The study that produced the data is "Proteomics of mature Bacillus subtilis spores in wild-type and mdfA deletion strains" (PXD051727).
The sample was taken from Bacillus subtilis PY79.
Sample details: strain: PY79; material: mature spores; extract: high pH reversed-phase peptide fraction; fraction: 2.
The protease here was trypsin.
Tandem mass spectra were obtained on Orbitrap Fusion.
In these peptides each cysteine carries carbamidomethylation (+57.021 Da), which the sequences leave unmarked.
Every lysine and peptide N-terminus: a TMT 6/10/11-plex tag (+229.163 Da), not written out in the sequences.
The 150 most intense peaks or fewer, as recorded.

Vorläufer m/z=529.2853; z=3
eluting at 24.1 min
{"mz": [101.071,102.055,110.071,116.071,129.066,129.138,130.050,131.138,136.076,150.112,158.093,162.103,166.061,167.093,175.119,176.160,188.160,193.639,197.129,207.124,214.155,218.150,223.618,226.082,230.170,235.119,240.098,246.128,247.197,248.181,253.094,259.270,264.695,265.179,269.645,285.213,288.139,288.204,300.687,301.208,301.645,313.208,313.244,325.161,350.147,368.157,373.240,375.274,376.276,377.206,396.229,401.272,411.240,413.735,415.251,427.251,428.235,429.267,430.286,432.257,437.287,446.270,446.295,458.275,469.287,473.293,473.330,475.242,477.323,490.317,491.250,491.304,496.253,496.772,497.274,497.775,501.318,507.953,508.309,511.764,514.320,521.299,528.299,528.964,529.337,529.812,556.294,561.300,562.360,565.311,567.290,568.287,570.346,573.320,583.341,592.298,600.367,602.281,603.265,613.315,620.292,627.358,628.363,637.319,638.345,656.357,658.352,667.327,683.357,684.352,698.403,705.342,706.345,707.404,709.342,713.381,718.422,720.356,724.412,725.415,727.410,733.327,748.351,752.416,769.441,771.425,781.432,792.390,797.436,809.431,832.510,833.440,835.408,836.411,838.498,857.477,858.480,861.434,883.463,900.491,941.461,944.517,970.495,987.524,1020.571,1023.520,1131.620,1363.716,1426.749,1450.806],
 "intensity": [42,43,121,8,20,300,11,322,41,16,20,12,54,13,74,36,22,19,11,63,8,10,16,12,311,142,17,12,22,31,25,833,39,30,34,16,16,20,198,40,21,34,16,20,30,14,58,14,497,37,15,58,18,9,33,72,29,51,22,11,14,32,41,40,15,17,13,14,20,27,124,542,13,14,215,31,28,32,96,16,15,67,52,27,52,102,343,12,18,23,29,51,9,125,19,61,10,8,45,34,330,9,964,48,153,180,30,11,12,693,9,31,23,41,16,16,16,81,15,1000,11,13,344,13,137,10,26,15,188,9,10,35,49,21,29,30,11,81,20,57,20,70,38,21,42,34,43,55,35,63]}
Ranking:
1. M(ox)NEQIPHDK [0.99]
Mods: oxidation on M1; Explained intensity: 59%; Bond coverage: 8 of 8; Source protein: Fatty-acid peroxygenase (cypC, O31440); Position in protein: 1-9; Species: Bacillus subtilis; Precursor neutral mass: 1584.834 Da; Order taken from the database: none
Ions assigned: 101.07 [immonium Q], 102.06 [immonium E], 110.07 [immonium H], 129.14 [reporter], 131.14 [reporter], 207.12 [internal-PH-CO], 230.17 [tag ion], 235.12 [internal-PH], 253.09 [internal-HD], 350.15 [internal-PHD], 376.28 [y1], 377.21 [b1], 411.24 [y5-NH3(2+)], 427.25 [b2-CH4SO], 473.29 [y2-H2O], 491.25 [b2], 491.30 [y2], 507.95 [precursor-CH4SO(3+)], 556.29 [b3-CH4SO], 592.30 [a3], 602.28 [b3-H2O], 603.27 [b3-NH3], 620.29 [b3], 628.36 [y3], 684.35 [b4-CH4SO], 707.40 [y4-H2O], 720.36 [a4], 725.42 [y4], 748.35 [b4], 797.44 [b5-CH4SO], 833.44 [a5], 838.50 [y5], 861.43 [b5], 941.46 [b6-NH3]